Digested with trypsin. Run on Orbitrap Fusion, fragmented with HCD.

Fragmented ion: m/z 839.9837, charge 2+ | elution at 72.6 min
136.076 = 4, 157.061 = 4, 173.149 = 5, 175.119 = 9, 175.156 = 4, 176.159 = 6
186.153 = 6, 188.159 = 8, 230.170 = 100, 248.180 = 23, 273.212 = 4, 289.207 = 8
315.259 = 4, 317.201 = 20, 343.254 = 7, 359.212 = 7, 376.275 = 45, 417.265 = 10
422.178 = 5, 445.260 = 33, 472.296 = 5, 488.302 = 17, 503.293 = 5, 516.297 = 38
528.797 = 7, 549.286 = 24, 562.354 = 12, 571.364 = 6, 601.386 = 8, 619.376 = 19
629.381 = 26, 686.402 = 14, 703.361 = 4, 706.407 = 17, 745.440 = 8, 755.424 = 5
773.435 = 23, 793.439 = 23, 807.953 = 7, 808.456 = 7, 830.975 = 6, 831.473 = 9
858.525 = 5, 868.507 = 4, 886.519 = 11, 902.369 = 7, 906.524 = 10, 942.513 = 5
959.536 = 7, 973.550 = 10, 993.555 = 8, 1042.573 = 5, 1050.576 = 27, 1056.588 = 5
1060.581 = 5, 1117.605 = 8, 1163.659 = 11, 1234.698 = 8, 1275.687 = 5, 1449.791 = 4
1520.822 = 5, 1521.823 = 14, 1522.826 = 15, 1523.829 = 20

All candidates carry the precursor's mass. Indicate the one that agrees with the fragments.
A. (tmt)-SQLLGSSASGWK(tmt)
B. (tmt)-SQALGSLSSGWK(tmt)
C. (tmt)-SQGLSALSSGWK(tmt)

B, namely (tmt)-SQALGSLSSGWK(tmt). In terms of matched b and y ions, the counts are 10 for A, 20 for B and 14 for C.

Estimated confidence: very strong, 99%
Peak annotations: 230.17 (tag ion) | 289.21 (a1) | 317.20 (b1) | 376.28 (y1) | 417.27 (a2) | 445.26 (b2) | 488.30 (a3) | 516.30 (b3) | 562.35 (y2) | 601.39 (a4) | 619.38 (y3) | 629.38 (b4) | 686.40 (b5) | 706.41 (y4) | 745.44 (a6) | 755.42 (b6-H2O) | 773.44 (b6) | 793.44 (y5) | 830.98 (p-H2O^2) | 831.47 (p-NH3^2) | 858.53 (a7) | 868.51 (b7-H2O) | 886.52 (b7) | 906.52 (y6) | 973.55 (b8) | 993.56 (y7) | 1042.57 (b9-H2O) | 1050.58 (y8) | 1060.58 (b9) | 1117.61 (b10) | 1163.66 (y9) | 1234.70 (y10)